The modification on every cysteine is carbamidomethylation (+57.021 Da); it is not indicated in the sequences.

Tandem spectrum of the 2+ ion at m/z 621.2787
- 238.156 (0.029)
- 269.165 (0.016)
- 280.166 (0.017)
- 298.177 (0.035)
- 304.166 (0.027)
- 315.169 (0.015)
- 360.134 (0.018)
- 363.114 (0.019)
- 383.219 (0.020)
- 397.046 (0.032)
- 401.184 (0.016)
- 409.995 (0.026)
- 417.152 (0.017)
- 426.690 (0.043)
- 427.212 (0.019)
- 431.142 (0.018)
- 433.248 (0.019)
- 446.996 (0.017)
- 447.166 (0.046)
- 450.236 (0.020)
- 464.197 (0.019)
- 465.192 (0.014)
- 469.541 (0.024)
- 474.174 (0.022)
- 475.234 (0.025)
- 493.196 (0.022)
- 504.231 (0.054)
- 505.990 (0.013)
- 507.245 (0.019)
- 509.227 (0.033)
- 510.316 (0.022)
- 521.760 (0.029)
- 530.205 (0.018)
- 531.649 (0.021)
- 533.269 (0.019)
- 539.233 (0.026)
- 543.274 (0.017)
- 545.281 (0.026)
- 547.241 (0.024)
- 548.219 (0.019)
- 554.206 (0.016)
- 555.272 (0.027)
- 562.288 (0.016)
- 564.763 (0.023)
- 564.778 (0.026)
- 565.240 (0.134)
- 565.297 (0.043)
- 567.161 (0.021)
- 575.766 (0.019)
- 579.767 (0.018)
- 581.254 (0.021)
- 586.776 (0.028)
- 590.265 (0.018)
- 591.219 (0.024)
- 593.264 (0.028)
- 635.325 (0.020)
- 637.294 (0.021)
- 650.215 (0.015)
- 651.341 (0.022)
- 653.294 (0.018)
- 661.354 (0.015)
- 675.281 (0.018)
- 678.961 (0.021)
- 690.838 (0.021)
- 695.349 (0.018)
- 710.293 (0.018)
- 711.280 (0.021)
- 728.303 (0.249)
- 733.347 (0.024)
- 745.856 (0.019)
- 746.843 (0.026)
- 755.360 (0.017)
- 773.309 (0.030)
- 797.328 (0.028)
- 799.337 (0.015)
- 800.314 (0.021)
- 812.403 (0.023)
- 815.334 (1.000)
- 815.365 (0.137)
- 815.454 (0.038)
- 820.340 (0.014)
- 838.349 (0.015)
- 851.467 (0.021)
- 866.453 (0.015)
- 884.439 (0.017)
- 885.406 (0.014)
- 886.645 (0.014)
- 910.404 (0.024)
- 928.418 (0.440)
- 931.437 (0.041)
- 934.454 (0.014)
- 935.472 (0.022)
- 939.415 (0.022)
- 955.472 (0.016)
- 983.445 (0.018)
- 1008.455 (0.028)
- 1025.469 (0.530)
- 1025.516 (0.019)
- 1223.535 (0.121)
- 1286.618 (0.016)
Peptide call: DTPLSYTCER
Probability: 99%
Not ruled out: -
Mods: only the fixed ones
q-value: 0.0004
Observed mass: 1240.543 Da
Residues the ladder does not order: D1-T2, E9-R10
Interpreted peaks: 280.166 is internal PLS-H2O | 298.177 is internal PLS | 304.166 is y2 | 427.212 is b4 | 447.166 is y3-NH3 | 464.197 is y3 | 504.231 is y8-H2O++ | 548.219 is y4-NH3 | 562.288 is internal PLSYT | 565.240 is y4 | 710.293 is y5-H2O | 711.280 is y5-NH3 | 728.303 is y5 | 797.328 is y6-H2O | 815.334 is y6 | 910.404 is y7-H2O | 928.418 is y7 | 1008.455 is y8-NH3 | 1025.469 is y8

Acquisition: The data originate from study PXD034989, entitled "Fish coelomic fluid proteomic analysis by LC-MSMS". Proteolysis: trypsin. Analysis was carried out on timsTOF Pro.